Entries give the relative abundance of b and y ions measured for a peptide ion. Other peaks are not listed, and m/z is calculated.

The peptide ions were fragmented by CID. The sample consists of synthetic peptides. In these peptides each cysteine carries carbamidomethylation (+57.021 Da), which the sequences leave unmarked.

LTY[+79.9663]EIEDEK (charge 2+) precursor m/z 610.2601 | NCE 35
215.139 : 13 (b2)
260.616 : 1 (y4^2+)
276.155 : 23 (y2)
381.679 : 1 (y6^2+)
391.182 : 24 (y3)
458.169 : 6 (b3)
503.194 : 4 (y7^2+)
520.225 : 32 (y4)
553.718 : 61 (y8^2+)
587.211 : 27 (b4)
633.309 : 22 (y5)
700.295 : 15 (b5)
762.352 : 17 (y6)
829.338 : 9 (b6)
944.365 : 41 (b7)
1005.381 : 100 (y7)
1073.407 : 6 (b8)
1106.429 : 21 (y8)

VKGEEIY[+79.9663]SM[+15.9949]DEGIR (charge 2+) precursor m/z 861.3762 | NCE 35
288.203 : 1 (y2)
345.224 : 10 (y3)
414.235 : 5 (b4)
450.199 : 1 (b7^2+)
474.267 : 32 (y4)
533.699 : 1 (y8^2+)
543.277 : 8 (b5)
567.233 : 2 (b9^2+)
589.294 : 10 (y5)
590.241 : 3 (y9^2+)
624.746 : 3 (b10^2+)
654.763 : 6 (y10^2+)
656.361 : 14 (b6)
689.268 : 4 (b11^2+)
717.778 : 2 (b12^2+)
719.284 : 2 (y11^2+)
736.329 : 8 (y6)
747.795 : 12 (y12^2+)
774.320 : 2 (b13^2+)
811.842 : 100 (y13^2+)
823.361 : 27 (y7)
899.391 : 10 (b7)
986.423 : 5 (b8)
1066.391 : 34 (y8)
1133.458 : 10 (b9)
1179.475 : 19 (y9)
1248.485 : 21 (b10)
1308.518 : 2 (y10)
1377.528 : 7 (b11)
1437.560 : 2 (y11)
1494.582 : 32 (y12)
1547.634 : 6 (b13)

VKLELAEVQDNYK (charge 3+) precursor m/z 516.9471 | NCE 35
228.171 : 6 (b2)
292.194 : 1 (b5^2+)
310.176 : 4 (y2)
327.713 : 9 (b6^2+)
334.156 : 17 (y5^2+)
341.255 : 1 (b3)
383.690 : 32 (y6^2+)
392.234 : 29 (b7^2+)
424.219 : 6 (y3)
441.768 : 34 (b8^2+)
448.211 : 15 (y7^2+)
470.297 : 6 (b4)
483.730 : 10 (y8^2+)
505.798 : 27 (b9^2+)
539.246 : 46 (y4)
540.272 : 19 (y9^2+)
563.311 : 5 (b10^2+)
583.381 : 14 (b5)
604.793 : 2 (y10^2+)
620.333 : 4 (b11^2+)
654.419 : 26 (b6)
661.335 : 13 (y11^2+)
667.305 : 100 (y5)
701.864 : 8 (b12^2+)
725.383 : 3 (y12^2+)
766.373 : 26 (y6)
783.461 : 54 (b7)
882.529 : 11 (b8)
895.416 : 8 (y7)

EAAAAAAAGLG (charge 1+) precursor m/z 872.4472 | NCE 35
485.235 : 3 (b6)
556.273 : 7 (b7)
627.310 : 15 (b8)
684.331 : 18 (b9)
797.415 : 100 (b10)

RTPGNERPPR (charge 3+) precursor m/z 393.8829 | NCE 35
175.119 : 31 (y1)
185.116 : 13 (y3^2+)
258.156 : 18 (b2)
263.640 : 51 (b5^2+)
272.172 : 13 (y2)
327.688 : 15 (y5^2+)
355.209 : 5 (b3)
369.224 : 100 (y3)
384.709 : 38 (y6^2+)
406.212 : 44 (b7^2+)
412.230 : 18 (b4)
413.220 : 10 (y7^2+)
454.738 : 13 (b8^2+)
461.746 : 77 (y8^2+)
503.265 : 21 (b9^2+)
512.270 : 51 (y9^2+)
525.326 : 8 (y4)
526.273 : 26 (b5)
655.316 : 26 (b6)

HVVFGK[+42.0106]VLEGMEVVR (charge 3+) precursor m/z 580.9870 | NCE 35
175.119 : 6 (y1)
274.187 : 17 (y2)
317.173 : 2 (y5^2+)
336.203 : 2 (b3)
345.684 : 1 (y6^2+)
355.703 : 19 (b6^2+)
373.256 : 16 (y3)
405.237 : 40 (b7^2+)
410.205 : 6 (y7^2+)
461.779 : 59 (b8^2+)
466.747 : 47 (y8^2+)
502.298 : 23 (y4)
516.281 : 10 (y9^2+)
526.300 : 92 (b9^2+)
540.293 : 2 (b5)
554.811 : 42 (b10^2+)
620.331 : 18 (b11^2+)
633.339 : 17 (y5)
684.853 : 32 (b12^2+)
690.360 : 100 (y6)
710.398 : 28 (b6)
734.387 : 51 (b13^2+)
783.921 : 54 (b14^2+)
809.467 : 65 (b7)
819.403 : 57 (y7)
922.551 : 9 (b8)
932.487 : 25 (y8)
1031.555 : 5 (y9)
1051.594 : 2 (b9)
1108.615 : 4 (b10)

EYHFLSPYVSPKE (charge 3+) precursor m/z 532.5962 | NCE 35
187.108 : 3 (y3^2+)
215.590 : 2 (b3^2+)
230.624 : 3 (y4^2+)
276.155 : 5 (y2)
280.158 : 10 (y5^2+)
345.666 : 2 (b5^2+)
373.208 : 21 (y3)
389.182 : 8 (b6^2+)
410.216 : 100 (y7^2+)
430.172 : 3 (b3)
437.708 : 28 (b7^2+)
453.732 : 21 (y8^2+)
460.240 : 79 (y4)
510.274 : 32 (y9^2+)
519.240 : 31 (b8^2+)
559.309 : 81 (y5)
568.774 : 36 (b9^2+)
577.241 : 3 (b4)
583.808 : 7 (y10^2+)
612.290 : 24 (b10^2+)
652.338 : 6 (y11^2+)
660.817 : 11 (b11^2+)
690.325 : 19 (b5)
722.372 : 19 (y6)
724.864 : 38 (b12^2+)
733.869 : 18 (y12^2+)
777.357 : 42 (b6)
819.425 : 18 (y7)
874.409 : 2 (b7)
906.457 : 2 (y8)
1019.541 : 10 (y9)
1037.473 : 10 (b8)

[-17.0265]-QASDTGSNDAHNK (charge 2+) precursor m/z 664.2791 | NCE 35
261.156 : 26 (y2)
270.108 : 4 (b3)
385.135 : 9 (b4)
398.215 : 23 (y3)
469.252 : 22 (y4)
472.215 : 100 (y9^2+)
486.183 : 38 (b5)
529.729 : 17 (y10^2+)
543.205 : 2 (b6)
573.245 : 14 (y11^2+)
584.279 : 26 (y5)
591.226 : 6 (b12^2+)
608.763 : 3 (y12^2+)
630.237 : 12 (b7)
698.322 : 19 (y6)
744.279 : 1 (b8)
785.354 : 17 (y7)
842.375 : 75 (y8)
859.306 : 16 (b9)
930.344 : 6 (b10)
943.423 : 12 (y9)
1067.402 : 34 (b11)
1181.445 : 12 (b12)

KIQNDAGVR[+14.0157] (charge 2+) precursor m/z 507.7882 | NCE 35
189.135 : 21 (y1)
242.186 : 11 (b2)
242.648 : 3 (b4^2+)
266.148 : 4 (y5^2+)
288.203 : 5 (y2)
335.680 : 3 (b6^2+)
345.224 : 11 (y3)
364.190 : 2 (b7^2+)
370.245 : 11 (b3)
387.199 : 9 (y7^2+)
413.725 : 7 (b8^2+)
416.262 : 77 (y4)
443.741 : 38 (y8^2+)
484.288 : 9 (b4)
531.289 : 14 (y5)
599.315 : 34 (b5)
645.331 : 41 (y6)
670.352 : 3 (b6)
727.373 : 4 (b7)
773.390 : 100 (y7)
826.442 : 27 (b8)
886.474 : 56 (y8)

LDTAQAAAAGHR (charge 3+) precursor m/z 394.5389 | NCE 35
156.593 : 2 (y2^2+)
175.119 : 2 (y1)
220.622 : 2 (y4^2+)
229.118 : 18 (b2)
256.140 : 3 (y5^2+)
291.659 : 3 (y6^2+)
327.178 : 6 (y7^2+)
330.166 : 3 (b3)
369.199 : 10 (y3)
426.725 : 9 (y9^2+)
440.236 : 7 (y4)
477.249 : 100 (y10^2+)
511.274 : 6 (y5)
534.763 : 22 (y11^2+)
582.311 : 3 (y6)
600.299 : 3 (b6)
653.348 : 3 (y7)